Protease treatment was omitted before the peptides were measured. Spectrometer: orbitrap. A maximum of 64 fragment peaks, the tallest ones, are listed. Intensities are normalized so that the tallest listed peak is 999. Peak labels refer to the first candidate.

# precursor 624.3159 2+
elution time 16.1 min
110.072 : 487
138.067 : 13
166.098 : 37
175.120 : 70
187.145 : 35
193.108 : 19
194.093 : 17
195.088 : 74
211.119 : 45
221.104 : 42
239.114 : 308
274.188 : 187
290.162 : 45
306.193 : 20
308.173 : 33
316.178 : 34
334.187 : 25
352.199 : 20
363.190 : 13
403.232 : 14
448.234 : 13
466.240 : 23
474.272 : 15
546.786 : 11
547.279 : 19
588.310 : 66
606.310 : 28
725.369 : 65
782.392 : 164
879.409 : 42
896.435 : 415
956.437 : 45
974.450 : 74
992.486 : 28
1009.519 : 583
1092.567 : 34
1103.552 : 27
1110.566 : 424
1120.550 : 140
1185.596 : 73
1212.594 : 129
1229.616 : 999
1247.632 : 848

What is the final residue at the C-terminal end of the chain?
Arginine, i.e. R.

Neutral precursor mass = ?
Applying (m/z − 1.00728) × 2 yields 1246.617 Da.

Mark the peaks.
imm(H) at 110.072, y1 at 175.120, int GH at 195.088, a2 at 211.119, b2-H2O at 221.104, b2 at 239.114, y2 at 274.188, b3-H2O at 334.187, b3 at 352.199, y6++ at 363.190, y3 at 403.232, b4-H2O at 448.234, b4 at 466.240, y4 at 474.272, y10-H2O++ at 546.786, y10-NH3++ at 547.279, y5 at 588.310, y6 at 725.369, y7 at 782.392, y8-NH3 at 879.409, y8 at 896.435, b9-H2O at 956.437, b9 at 974.450, y9-NH3 at 992.486, y9 at 1009.519, y10 at 1110.566, prec at 1247.632

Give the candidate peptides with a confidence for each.
HTINGHNAEVR
Assignment confidence: 99%
Also possible: none